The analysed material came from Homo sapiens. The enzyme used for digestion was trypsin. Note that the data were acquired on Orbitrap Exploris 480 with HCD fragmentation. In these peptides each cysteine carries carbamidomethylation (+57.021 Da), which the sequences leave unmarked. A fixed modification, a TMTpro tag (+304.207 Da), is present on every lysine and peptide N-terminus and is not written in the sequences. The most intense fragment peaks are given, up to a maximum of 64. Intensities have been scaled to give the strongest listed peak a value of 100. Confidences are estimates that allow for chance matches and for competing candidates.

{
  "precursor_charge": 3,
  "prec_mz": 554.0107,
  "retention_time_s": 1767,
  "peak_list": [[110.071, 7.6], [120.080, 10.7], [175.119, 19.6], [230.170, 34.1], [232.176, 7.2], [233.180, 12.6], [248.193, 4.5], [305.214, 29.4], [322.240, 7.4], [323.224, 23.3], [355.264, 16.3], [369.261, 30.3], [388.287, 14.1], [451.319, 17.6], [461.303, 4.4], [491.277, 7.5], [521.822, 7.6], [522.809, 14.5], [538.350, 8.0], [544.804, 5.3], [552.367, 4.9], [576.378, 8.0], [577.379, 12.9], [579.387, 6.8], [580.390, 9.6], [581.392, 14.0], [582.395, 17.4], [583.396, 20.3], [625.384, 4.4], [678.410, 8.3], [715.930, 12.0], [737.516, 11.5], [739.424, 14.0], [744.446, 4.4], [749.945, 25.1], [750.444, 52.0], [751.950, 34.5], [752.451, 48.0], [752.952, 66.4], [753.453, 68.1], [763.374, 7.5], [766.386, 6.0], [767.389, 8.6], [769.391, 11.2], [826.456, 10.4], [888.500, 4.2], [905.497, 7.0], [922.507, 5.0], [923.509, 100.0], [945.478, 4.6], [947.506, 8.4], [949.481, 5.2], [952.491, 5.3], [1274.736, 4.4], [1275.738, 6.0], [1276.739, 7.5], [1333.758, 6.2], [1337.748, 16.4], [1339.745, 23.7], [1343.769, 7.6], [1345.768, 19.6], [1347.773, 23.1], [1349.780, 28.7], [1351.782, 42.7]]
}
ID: KPSGGSSK 99%
Modifications: only the fixed ones | Chemical formula: C54[13C]21H129N13[15N]6O21 | Monoisotopic mass: 1659.0137 Da | Precursor error: -2.1 ppm | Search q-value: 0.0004 | Neutral mass: 1659.010 Da
Assigned peaks:
923.509: y(7)
369.261: b(1) 2+
305.214: whole tag
451.319: y(1)
739.424: y(5)
737.516: b(1)
826.456: y(6)
538.350: y(2)
905.497: y(7)-H2O
461.303: b(3) 2+
625.384: y(3)